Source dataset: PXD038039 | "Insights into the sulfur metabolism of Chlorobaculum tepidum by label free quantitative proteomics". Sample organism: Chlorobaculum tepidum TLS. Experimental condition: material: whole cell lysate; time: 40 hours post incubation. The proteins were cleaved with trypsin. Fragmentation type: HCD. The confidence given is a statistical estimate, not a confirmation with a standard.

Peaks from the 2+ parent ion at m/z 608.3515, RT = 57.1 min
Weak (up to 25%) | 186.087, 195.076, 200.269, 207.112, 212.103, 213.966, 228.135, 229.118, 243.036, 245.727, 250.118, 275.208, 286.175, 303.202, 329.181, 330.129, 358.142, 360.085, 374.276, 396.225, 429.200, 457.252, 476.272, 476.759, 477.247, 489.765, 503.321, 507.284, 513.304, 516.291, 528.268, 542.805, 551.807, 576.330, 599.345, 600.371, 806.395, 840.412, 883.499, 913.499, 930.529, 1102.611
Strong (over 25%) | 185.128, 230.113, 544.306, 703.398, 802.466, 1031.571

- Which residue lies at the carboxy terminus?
  That is lysine (K).

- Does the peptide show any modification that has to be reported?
  The answer is no.

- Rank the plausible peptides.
  LATQVAEEVKK [secure]

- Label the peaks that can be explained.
  185.128 b2
212.103 int. TQ-18
228.135 int. QV
229.118 int. EV
230.113 int. TQ
275.208 y2
286.175 b3
329.181 int. TQV
330.129 int. AEE
374.276 y3
396.225 b4-18
429.200 int. VAEE
457.252 y8-17^2
503.321 y4
507.284 y9-18^2
513.304 b5
516.291 y9^2
542.805 y10-18^2
551.807 y10^2
599.345 p-18^2
703.398 y6
802.466 y7
913.499 y8-17
930.529 y8
1031.571 y9
1102.611 y10

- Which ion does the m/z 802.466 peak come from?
  m/z 802.466 = y7; the last 7 residues (VAEEVKK), charge 1+.

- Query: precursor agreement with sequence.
  Theory gives m/z 608.3508; the error is then +1.1 ppm.

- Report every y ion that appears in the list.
  y2, y3, y4, y6, y7, y8, y9 and y10.